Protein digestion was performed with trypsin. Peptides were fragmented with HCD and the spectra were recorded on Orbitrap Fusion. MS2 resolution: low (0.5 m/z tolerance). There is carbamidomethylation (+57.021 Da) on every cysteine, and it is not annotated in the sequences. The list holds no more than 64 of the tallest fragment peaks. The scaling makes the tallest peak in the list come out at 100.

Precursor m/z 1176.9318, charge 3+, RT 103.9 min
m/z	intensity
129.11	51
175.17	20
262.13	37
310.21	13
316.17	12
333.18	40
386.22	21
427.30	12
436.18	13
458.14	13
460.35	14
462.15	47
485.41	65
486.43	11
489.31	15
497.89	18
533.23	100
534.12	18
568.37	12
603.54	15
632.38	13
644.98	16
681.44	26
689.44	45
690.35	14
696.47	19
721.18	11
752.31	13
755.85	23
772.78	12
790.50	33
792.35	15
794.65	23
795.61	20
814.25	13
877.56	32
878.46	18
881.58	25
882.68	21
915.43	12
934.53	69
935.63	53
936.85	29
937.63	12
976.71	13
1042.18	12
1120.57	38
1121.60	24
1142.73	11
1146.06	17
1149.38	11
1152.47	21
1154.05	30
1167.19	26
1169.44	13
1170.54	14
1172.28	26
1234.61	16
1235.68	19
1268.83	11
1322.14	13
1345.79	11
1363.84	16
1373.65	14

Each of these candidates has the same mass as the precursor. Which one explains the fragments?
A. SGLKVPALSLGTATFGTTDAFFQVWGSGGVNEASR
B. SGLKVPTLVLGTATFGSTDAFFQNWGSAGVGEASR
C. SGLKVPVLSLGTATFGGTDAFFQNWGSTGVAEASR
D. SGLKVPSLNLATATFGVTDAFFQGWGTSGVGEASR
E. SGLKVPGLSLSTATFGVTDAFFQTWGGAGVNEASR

SGLKVPVLSLGTATFGGTDAFFQNWGSTGVAEASR, listed as C.

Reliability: 99%
Fragment ions: 175.17 y1 | 262.13 y2 | 316.17 y3-NH3 | 333.18 y3 | 386.22 b4 | 462.15 y4 | 485.41 b5 | 486.43 b5 13C | 497.89 b10^2+ | 533.23 y5 | 534.12 y5 13C | 632.38 y6 | 681.44 b7 | 689.44 y7 | 690.35 y7 13C | 790.50 y8 | 794.65 b8 | 877.56 y9 | 878.46 y9 13C | 881.58 b9 | 934.53 y10 | 935.63 y10 13C | 976.71 b10-H2O | 1120.57 y11 | 1121.60 y11 13C | 1234.61 y12